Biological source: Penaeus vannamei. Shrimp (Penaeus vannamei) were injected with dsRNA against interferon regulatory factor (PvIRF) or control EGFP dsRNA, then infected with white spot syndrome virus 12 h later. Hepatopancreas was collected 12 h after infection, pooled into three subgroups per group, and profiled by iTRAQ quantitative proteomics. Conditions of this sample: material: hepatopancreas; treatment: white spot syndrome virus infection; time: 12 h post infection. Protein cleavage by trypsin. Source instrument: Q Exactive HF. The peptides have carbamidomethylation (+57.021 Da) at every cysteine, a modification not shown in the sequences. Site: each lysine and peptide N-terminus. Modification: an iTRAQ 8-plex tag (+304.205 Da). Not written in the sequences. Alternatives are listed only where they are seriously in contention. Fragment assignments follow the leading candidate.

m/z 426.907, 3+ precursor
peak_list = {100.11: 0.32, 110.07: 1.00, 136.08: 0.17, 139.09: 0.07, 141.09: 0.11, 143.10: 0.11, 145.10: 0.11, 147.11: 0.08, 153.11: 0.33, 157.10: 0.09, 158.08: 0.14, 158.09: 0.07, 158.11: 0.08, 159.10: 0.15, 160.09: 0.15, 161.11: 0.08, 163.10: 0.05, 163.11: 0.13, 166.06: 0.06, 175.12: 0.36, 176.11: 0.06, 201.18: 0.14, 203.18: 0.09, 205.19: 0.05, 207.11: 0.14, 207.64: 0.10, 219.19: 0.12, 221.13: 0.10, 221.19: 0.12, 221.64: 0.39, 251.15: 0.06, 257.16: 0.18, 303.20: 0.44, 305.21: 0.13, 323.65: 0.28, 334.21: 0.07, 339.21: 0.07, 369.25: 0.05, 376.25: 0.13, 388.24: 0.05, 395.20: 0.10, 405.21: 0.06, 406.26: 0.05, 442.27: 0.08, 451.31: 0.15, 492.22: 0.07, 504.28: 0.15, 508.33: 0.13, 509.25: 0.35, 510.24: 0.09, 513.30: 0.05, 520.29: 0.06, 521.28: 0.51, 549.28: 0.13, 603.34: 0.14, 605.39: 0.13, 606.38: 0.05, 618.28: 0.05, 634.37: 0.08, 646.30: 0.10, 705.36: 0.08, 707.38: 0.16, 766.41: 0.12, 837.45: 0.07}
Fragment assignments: [(175.12, "y1"), (405.21, "y3"), (504.28, "y4"), (603.34, "y5"), (766.41, "y6"), (837.45, "y7"), (442.27, "b1"), (221.64, "b1^2+"), (513.30, "b2"), (257.16, "b2^2+"), (158.09, "y1-17"), (110.07, "imm H"), (136.08, "imm Y")]
Candidate: HAYVVTER 0.99
Chemical formula: C50[13C]7H91N16[15N]O16 | Share of listed intensity explained: 30% | Bond coverage: 6 of 7 | Organism: Penaeus vannamei | Precursor neutral mass: 1277.699 Da